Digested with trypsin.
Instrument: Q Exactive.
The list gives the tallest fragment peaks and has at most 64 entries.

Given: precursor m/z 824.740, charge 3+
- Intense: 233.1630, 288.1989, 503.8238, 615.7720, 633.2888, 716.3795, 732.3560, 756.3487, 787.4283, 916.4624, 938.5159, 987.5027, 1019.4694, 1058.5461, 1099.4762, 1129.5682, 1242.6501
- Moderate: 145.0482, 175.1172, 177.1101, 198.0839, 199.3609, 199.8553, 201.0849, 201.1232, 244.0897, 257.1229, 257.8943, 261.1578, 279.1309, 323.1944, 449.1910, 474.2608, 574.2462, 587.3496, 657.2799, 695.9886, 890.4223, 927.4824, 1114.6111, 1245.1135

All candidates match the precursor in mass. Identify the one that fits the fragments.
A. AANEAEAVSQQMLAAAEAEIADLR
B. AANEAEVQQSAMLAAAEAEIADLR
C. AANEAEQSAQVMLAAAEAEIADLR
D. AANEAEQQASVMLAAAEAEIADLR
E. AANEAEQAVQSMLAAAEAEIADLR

Answer: A
Matched b and y ion counts: 14 for A, 12 for B, 12 for C, 12 for D and 12 for E.

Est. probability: 0.99
Peak identities: 175.1172 is y1 +R, 288.1989 is y2 +L, 474.2608 is y4 +AD, 587.3496 is y5 +I, 716.3795 is y6 +E, 787.4283 is y7 +A, 916.4624 is y8 +E, 987.5027 is y9 +A, 1058.5461 is y10 +A, 1129.5682 is y11 +A, 1242.6501 is y12 +L, 257.1229 is b3 +AAN, 657.2799 is b7, 756.3487 is b8 +V, 1099.4762 is b11 +SQQ, 201.0849 is EA internal, 244.0897 is NE internal